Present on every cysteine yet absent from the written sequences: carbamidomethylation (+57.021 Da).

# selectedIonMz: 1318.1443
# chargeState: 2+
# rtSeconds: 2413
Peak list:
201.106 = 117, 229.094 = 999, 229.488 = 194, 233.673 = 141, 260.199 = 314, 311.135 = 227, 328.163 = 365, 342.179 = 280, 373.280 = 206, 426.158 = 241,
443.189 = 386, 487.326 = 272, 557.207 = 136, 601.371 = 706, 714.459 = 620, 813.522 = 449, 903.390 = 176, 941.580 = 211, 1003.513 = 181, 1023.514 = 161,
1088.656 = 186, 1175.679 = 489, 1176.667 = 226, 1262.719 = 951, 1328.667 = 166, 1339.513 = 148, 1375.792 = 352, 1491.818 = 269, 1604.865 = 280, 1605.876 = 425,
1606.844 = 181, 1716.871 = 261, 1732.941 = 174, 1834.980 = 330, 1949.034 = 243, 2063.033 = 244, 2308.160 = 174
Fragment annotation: {"b2": 229.094, "y2": 260.199, "b3-NH3": 311.135, "b3": 328.163, "int(LNN)": 342.179, "y3": 373.280, "b4-NH3": 426.158, "b4": 443.189, "y4": 487.326, "b5-NH3": 557.207, "y5": 601.371, "y6": 714.459, "y7": 813.522, "y8": 941.580, "y9": 1088.656, "y10": 1175.679, "y11": 1262.719, "y12": 1375.792, "y14": 1604.865, "y14 isotope": 1605.876, "y15": 1732.941, "y20": 2308.160}
Leading candidate: NNVDMNNTQNDISSFQVLNNIIK
Posterior probability: 0.99
PTMs: none | Precursor mass error: +1.2 ppm | Share of listed intensity explained: 74% | Cleavages seen: 16 of 22 | Precursor neutral mass: 2634.274 Da | Order not fixed by the main ion series: M5-T8, N10-D11, I22-K23

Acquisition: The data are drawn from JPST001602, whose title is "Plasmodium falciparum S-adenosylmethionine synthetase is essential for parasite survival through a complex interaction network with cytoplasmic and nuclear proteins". Sample conditions: organism: Plasmodium falciparum; strain: NF54; extract: streptavidin pull-down of biotinylated proteins; method: nanoLC-MS/MS Orbitrap Exploris 480 DDA positive mode. Enzyme used for proteolysis: trypsin. Tandem mass spectra were obtained by HCD.